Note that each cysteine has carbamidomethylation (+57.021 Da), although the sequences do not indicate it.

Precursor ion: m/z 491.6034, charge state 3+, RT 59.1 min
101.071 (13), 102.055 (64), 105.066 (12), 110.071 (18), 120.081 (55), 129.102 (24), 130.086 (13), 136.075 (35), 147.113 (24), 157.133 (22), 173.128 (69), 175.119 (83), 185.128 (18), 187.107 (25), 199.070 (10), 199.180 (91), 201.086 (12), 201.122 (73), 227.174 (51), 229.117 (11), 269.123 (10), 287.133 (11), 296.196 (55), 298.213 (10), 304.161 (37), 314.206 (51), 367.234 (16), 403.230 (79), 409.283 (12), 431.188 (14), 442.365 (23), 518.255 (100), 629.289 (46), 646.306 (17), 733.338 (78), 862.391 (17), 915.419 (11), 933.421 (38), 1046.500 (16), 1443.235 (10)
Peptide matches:
1) LLSLLAESQDVER (99%)
Monoisotopic mass: 1471.7882 Da
Backbone bonds with an ion: 11 of 12
Precursor neutral mass: 1471.788 Da
Stretches of unproven order: none
Peaks accounted for: y1 (175.119), y2 (304.161), y3 (403.230), y4 (518.255), y5 (646.306), y6 (733.338), y7 (862.391), y8 (933.421), y9 (1046.500), b2 (227.174), b3 (314.206), y2-17 (287.133), y5-17 (629.289), y8-18 (915.419), b3-18 (296.196), b4-18 (409.283), a2 (199.180), internal LA-28 (157.133), internal LS-28 (173.128), internal LA (185.128), internal AE (201.086), internal LS (201.122), internal VE (229.117), internal LLA (298.213), imm. Q (101.071), imm. E (102.055)

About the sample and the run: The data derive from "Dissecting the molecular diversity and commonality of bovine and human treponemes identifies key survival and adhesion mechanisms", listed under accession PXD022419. Experimental condition: material: cell pellet. The sample was digested using trypsin. MS used: Q Exactive.